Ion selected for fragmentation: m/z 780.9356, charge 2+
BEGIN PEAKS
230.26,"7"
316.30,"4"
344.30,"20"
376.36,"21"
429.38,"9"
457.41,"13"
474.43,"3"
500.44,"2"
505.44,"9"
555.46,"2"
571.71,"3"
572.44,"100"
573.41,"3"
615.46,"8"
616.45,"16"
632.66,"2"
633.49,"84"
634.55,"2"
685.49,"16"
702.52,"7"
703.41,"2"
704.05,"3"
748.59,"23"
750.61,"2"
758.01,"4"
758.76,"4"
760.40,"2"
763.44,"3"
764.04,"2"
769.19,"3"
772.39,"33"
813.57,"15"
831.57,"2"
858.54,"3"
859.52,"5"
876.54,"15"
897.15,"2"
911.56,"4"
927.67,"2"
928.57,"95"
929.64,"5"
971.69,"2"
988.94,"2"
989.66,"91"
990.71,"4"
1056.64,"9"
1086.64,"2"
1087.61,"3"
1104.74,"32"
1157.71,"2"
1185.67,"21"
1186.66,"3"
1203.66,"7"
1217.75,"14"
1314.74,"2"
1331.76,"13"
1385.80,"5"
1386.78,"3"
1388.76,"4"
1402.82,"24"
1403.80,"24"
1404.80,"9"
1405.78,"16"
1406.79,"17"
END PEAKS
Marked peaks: 376.36 [y1], 505.44 [y2], 633.49 [y3], 748.59 [y4], 876.54 [y5], 989.66 [y6], 1104.74 [y7], 1217.75 [y8], 344.30 [b1], 457.41 [b2], 572.44 [b3], 685.49 [b4], 813.57 [b5], 928.57 [b6], 1056.64 [b7], 1185.67 [b8], 615.46 [y3-H2O], 616.45 [y3-NH3], 858.54 [y5-H2O], 859.52 [y5-NH3], 971.69 [y6-H2O], 1086.64 [y7-H2O], 1087.61 [y7-NH3], 555.46 [b3-NH3], 911.56 [b6-NH3], 316.30 [a1], 429.38 [a2], 1157.71 [a8], 772.39 [precursor-H2O++], 573.41 [b3 iso1], 634.55 [y3 iso1], 929.64 [b6 iso1], 990.71 [y6 iso1], 1186.66 [b8 iso1]
Suggested sequence: [TMT6plex]-NIDLQDQEK[TMT6plex] (0.99)
Molecular formula: C61[13C]8H115N15[15N]2O23; Matched intensity: 79%; Protein match: Coiled-coil domain-containing protein 82 (CCDC82, Q8N4S0); Protein positions: 120-128; Order taken from the database: none

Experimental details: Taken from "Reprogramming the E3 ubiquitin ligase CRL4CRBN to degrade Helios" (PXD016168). Organism of origin: Homo sapiens. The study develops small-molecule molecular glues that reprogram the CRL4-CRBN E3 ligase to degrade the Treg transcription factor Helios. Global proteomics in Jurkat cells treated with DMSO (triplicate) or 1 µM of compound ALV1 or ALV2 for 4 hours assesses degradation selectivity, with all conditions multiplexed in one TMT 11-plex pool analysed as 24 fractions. Sample details: run type: fraction series; strain: Jurkat; material: cells; health: T-cell acute lymphoblastic leukemia cell line; time: 4 hours; tmt channels: vehicle (DMSO) x3, ALV1 1 µM, ALV2 1 µM; fraction: 24. Digestion enzyme: trypsin. Acquisition: CID on Orbitrap Fusion Lumos. Fragment m/z values are accurate only to about 0.5.